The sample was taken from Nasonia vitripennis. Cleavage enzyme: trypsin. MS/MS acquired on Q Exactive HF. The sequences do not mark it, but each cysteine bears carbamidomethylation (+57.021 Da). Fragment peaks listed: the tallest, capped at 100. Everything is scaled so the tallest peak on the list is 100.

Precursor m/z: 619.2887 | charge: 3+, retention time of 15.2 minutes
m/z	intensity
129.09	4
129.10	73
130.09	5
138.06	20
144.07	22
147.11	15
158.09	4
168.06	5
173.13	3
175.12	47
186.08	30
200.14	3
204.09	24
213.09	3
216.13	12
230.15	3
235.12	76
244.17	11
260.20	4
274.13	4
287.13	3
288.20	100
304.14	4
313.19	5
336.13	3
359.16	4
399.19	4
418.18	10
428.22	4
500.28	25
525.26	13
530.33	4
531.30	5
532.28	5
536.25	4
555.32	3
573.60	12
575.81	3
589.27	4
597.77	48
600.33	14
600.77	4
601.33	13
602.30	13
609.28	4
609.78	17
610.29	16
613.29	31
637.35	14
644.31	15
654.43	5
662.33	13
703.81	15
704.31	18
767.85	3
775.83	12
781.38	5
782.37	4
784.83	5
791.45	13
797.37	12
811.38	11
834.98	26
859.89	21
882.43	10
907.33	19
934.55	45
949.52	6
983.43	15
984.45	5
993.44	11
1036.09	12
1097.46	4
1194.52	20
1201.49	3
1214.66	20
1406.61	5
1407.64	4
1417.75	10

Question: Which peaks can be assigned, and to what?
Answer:
* 175.12 = y(1) +R
* 288.20 = y(2) +L
* 500.28 = y(4) +PD
* 637.35 = y(5) +H
* 797.37 = y(6) +C
* 399.19 = y(6)++
* 983.43 = y(8) +GE
* 1097.46 = y(9) +N
* 1194.52 = y(10) +P
* 597.77 = y(10)++
* 1406.61 = y(12) +PD
* 703.81 = y(12)++
* 767.85 = y(13)++ +K
* 811.38 = y(14)++ +S
* 859.89 = y(15)++ +P
* 573.60 = y(15)+++
* 235.12 = b(2) +HP
* 662.33 = b(6)
* 784.83 = b(14)++
* 158.09 = y(1)-NH3
* 589.27 = y(10)-NH3++
* 304.14 = b(3)-H2O
* 644.31 = b(6)-H2O
* 428.22 = b(8)-H2O++
* 1201.49 = b(11)-H2O
* 775.83 = b(14)-H2O++
* 613.29 = precursor-H2O+++
* 213.09 = int PD
* 216.13 = int SK
* 313.19 = int PSK
* 525.26 = int PSKPD
* 704.31 = y(12)++ isotope

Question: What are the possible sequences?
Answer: HPSKPDPNGECHPDLR - almost certain, 99%